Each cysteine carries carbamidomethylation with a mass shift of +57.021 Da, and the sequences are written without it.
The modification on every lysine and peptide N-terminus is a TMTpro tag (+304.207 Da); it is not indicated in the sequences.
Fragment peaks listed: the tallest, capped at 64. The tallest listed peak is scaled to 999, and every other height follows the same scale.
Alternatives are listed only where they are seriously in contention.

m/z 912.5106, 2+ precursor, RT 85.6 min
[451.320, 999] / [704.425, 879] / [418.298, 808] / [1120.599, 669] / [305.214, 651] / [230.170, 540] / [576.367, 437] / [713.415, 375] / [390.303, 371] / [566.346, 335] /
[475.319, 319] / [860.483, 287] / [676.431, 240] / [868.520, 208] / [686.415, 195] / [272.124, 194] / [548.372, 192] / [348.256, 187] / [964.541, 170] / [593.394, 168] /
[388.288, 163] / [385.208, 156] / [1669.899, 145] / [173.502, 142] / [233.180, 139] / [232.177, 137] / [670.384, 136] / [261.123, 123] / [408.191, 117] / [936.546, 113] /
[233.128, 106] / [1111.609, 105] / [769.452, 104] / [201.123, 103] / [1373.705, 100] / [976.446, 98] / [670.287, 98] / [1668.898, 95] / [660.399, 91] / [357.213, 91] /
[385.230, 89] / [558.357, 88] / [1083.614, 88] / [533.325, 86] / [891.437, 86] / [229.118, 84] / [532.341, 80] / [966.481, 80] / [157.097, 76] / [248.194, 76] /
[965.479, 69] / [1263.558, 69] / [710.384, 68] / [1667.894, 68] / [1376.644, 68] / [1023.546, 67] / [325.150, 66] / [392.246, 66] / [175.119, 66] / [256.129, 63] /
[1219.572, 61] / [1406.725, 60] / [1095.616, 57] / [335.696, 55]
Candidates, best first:
1) LGTQPYFFDK, probability 0.99
PTMs: only the fixed ones | Formula: C75[13C]14H132N14[15N]4O22 | Theoretical neutral mass: 1823.0115 Da | Precursor mass error: -2.6 ppm | Explained intensity: 65% | Bonds covered: 9 of 9 | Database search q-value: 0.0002 | Order not fixed by the main ion series: none
Assigned peaks: y1 = 451.32; b4 = 704.43; b1 = 418.30; y6 = 1120.60; cleaved tag = 305.21; b3 = 576.37; y3 = 713.42; a1 = 390.30; y2 = 566.35; b2 = 475.32; y4 = 860.48; a4 = 676.43; b4-H2O = 686.42; a3 = 548.37; b6 = 964.54; int. PY = 261.12; int. PYF = 408.19; a6 = 936.55; int. PY-CO = 233.13; b7 = 1111.61; b9 = 1373.71; int. PYFFD = 670.29; b3-H2O = 558.36; a7 = 1083.61; y5 = 1023.55; y9 = 1406.73

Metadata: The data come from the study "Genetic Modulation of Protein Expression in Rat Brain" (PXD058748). The sample derives from Rattus norvegicus. Conditions of this sample: material: whole brain. Digestion was done with trypsin. Instrument = Orbitrap Fusion; fragmentation = HCD.